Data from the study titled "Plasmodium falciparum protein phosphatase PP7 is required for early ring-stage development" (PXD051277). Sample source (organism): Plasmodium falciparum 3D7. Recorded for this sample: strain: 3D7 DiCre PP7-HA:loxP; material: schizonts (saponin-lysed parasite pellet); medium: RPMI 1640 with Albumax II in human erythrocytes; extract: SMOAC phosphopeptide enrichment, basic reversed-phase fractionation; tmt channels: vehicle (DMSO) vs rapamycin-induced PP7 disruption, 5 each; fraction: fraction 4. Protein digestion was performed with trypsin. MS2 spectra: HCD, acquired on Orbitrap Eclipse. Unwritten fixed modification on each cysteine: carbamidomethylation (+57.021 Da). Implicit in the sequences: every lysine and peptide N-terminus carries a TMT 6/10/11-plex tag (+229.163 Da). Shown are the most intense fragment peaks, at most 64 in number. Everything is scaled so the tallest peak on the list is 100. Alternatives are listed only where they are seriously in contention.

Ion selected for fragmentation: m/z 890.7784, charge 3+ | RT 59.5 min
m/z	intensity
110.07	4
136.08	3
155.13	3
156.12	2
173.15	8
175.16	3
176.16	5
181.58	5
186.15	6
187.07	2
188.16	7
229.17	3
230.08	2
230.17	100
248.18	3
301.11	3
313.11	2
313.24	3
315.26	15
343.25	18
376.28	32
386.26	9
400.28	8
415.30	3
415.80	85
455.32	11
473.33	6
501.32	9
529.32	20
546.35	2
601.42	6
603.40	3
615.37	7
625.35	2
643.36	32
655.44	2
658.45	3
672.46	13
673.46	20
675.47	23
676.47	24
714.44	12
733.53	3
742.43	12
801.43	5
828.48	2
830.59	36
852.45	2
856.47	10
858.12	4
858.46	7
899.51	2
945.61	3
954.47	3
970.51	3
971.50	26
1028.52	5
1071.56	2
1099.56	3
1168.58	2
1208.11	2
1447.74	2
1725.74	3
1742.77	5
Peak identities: 376.28 is y1 +K; 733.53 is y2 +K; 830.59 is y3 +P; 415.80 is y3 2+; 945.61 is y4 +D; 343.25 is b1 +L; 400.28 is b2 +G; 529.32 is b3 +E; 643.36 is b4 +N; 742.43 is b5 +V; 856.47 is b6 +N; 971.50 is b7 +D; 1028.52 is b8 +G; 1099.56 is b9 +A; 801.43 is y11-H3PO4 2+; 625.35 is b4-H2O; 954.47 is b7-NH3; 1168.58 is b10-H3PO4; 1742.77 is b15-H3PO4; 315.26 is a1; 501.32 is a3; 615.37 is a4; 714.44 is a5; 828.48 is a6; 1071.56 is a9; 858.12 is prec-H3PO4 3+; 187.07 is int GE; 230.08 is int ND; 301.11 is int GEN; 455.32 is int PK; 230.17 is intact tag; 858.46 is prec-H3PO4 3+ isotope
Sequences that fit:
- LGENVNDGAS(+79.97)ENSEDPKK - favoured
- LGENVNDGASENS(+79.97)EDPKK - outside chance
Observed mass: 2669.313 Da